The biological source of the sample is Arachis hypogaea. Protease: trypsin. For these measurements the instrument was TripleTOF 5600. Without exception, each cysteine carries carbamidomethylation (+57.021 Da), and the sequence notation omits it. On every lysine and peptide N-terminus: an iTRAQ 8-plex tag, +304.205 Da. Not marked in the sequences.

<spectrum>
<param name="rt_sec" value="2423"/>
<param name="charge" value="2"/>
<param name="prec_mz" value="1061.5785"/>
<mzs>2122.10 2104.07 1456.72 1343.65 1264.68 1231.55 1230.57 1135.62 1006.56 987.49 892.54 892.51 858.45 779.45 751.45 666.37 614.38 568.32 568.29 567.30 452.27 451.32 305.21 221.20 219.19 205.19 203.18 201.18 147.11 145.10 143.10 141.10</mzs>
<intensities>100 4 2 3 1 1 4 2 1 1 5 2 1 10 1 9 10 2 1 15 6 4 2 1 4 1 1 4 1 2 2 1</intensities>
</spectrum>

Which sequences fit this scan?
1. FDVLINEEEDYK: near certain

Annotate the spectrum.
whole tag = 305.21, y1+ = 451.32, b1+ = 452.27, b2+ = 567.30, y2+ = 614.38, b3+ = 666.37, b4+ = 779.45, y4+ = 858.45, b5+ = 892.54, y5+ = 987.49, b7+ = 1135.62, y7+ = 1230.57, b8+ = 1264.68, y8+ = 1343.65, y9+ = 1456.72, prec+ = 2122.10

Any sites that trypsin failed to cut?
None present.

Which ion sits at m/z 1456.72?
The ion at m/z 1456.72 is y9+, corresponding to the last 9 residues (LINEEEDYK), charge 1+.

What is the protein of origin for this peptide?
Tyrosinase copper-binding domain-containing protein (Ahy_A03g010959, A0A445DP80), residues 486 to 497; the same sequence is also encoded elsewhere (other genes: 1).